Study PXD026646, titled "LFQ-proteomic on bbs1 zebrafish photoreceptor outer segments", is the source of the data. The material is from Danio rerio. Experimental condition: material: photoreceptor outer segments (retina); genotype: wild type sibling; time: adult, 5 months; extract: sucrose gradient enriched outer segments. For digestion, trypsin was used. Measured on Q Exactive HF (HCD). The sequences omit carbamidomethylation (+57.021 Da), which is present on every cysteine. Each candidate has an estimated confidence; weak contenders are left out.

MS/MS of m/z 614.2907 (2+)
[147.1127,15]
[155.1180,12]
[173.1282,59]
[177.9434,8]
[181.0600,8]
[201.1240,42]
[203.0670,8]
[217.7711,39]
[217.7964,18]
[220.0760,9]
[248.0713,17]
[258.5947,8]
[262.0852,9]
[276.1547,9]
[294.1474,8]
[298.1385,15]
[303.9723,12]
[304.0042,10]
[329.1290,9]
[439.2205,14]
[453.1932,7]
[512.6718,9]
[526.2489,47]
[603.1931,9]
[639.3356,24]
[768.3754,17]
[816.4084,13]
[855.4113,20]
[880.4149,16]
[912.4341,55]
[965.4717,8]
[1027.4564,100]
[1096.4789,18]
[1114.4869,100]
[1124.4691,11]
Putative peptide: LSDGSEISYEK
Estimated confidence: secure
Mods: none
Formula: C52H82N12O22
Share of listed intensity explained: 69%
Neutral mass: 1226.567 Da
Order not shown by the fragments: none
Marked peaks:
147.11 y1
276.15 y2
439.22 y3
526.25 y4
639.34 y5
768.38 y6
855.41 y7
912.43 y8
1027.46 y9
1114.49 y10
201.12 b2
1096.48 y10-H2O
298.14 b3-H2O
173.13 a2
203.07 int(SD)